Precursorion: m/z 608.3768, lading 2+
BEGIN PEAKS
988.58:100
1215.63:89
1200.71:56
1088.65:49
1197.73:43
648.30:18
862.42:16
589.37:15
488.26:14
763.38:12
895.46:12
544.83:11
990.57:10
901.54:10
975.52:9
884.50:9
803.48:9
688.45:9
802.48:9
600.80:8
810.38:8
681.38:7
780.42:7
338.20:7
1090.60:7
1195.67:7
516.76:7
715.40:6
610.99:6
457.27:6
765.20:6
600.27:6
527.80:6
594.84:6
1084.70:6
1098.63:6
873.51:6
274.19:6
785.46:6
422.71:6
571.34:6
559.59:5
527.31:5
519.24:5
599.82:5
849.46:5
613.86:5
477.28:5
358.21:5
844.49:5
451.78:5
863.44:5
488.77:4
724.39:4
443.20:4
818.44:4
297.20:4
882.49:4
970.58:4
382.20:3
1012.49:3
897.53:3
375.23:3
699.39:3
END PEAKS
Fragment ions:
- 274.19: y2
- 358.21: y3-NH3
- 375.23: y3
- 589.37: y4
- 785.46: y6-NH3
- 802.48: y6
- 803.48: y6 M+1
- 901.54: y7
- 988.58: y8
Candidate sequences:
  KVSVNVK(hib)TVR (very likely)
PTMs: hydroxyisobutyrylation on K7
Molecular formula: C53H98N16O16
Cleavages seen: 6 of 9
Protein: Caveolae-associated protein 1 (Cavin1, O54724)
Species: Mus musculus

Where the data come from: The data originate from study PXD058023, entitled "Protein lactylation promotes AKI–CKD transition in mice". The origin of the sample is Mus musculus. Proteolysis was carried out with trypsin. Instrument for these spectra: timsTOF Pro. Fragment peaks have been charge-reduced to 1+ wherever their charge could be determined.